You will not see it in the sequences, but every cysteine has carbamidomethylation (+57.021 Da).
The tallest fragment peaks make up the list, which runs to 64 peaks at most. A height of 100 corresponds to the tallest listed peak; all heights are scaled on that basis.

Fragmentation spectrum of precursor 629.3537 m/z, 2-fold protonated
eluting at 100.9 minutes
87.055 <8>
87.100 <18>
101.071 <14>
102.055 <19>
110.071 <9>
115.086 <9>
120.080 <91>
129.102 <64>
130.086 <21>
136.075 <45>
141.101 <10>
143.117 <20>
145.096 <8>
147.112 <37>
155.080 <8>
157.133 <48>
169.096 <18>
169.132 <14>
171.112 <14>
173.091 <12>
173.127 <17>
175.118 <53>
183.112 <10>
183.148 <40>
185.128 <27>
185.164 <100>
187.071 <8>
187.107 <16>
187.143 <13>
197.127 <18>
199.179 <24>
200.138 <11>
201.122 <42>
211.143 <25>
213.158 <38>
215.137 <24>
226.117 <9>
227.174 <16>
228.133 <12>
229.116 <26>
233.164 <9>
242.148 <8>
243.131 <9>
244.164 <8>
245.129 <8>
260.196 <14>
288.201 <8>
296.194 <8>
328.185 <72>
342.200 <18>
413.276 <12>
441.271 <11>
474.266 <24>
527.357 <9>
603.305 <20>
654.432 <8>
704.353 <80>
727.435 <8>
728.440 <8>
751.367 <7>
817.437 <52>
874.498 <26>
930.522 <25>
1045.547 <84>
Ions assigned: 102.055 is immonium E | 175.118 is y1 | 185.164 is a2 | 213.158 is b2 | 328.185 is b3 | 342.200 is DLL internal | 413.276 is a4 | 441.271 is b4 | 474.266 is y4 | 603.305 is y5 | 704.353 is y6 | 817.437 is y7 | 930.522 is y8 | 1045.547 is y9
Assignment: LVDLLTEAVER (confidence 99%)
Modifications: none
Theoretical neutral mass: 1256.6976 Da
Cleavages seen: 7 of 10
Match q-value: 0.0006
Order taken from the database: L1-V2, A8-E10

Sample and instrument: Digest: trypsin. Setup: Q Exactive Plus, HCD.